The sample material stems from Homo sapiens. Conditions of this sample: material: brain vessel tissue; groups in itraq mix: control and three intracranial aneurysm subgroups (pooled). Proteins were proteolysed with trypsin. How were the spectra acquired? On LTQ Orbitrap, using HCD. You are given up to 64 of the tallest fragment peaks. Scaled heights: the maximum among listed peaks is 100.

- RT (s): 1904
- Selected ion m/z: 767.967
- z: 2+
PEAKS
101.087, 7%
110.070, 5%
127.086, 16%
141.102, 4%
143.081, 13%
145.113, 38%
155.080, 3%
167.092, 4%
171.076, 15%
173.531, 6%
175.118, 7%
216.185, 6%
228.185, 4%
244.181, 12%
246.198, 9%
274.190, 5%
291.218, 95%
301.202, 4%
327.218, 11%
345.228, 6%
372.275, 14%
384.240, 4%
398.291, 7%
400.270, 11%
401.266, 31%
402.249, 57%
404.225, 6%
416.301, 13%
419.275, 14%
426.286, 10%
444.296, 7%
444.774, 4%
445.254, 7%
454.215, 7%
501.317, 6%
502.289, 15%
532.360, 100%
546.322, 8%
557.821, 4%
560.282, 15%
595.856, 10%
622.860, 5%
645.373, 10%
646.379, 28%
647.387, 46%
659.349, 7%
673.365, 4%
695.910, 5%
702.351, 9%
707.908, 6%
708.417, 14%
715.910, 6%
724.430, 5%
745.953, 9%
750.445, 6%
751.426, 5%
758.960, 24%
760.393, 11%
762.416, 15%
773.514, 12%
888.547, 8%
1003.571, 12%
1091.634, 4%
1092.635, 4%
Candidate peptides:
1. [iTRAQ4plex]-VTVGK[iTRAQ4plex]DDIQK[iTRAQ4plex]	99%
Mods: an iTRAQ 4-plex tag on the N-terminus, an iTRAQ 4-plex tag on K5 and an iTRAQ 4-plex tag on K10; Molecular formula: C59[13C]9H119N16[15N]3O20; Cleavages seen: 9 of 9; Source protein: Myosin-11 (MYH11, P35749); Location: 69-78; Precursor neutral mass: 1533.919 Da
What each peak is: 291.22 is y1 | 419.28 is y2 | 532.36 is y3 | 647.39 is y4 | 762.42 is y5 | 1091.63 is y7 | 546.32 is y7^2+ | 595.86 is y8^2+ | 646.38 is y9^2+ | 244.18 is b1 | 345.23 is b2 | 444.30 is b3 | 501.32 is b4 | 773.51 is b5 | 888.55 is b6 | 444.77 is b6^2+ | 1003.57 is b7 | 502.29 is b7^2+ | 622.86 is b9^2+ | 274.19 is y1-17 | 401.27 is y2-18 | 402.25 is y2-17 | 327.22 is b2-18 | 426.29 is b3-18 | 216.19 is a1 | 416.30 is a3 | 758.96 is prec-18^2+ | 445.25 is int GK[iTRAQ4plex]D | 560.28 is int GK[iTRAQ4plex]DD | 1092.64 is y7 iso1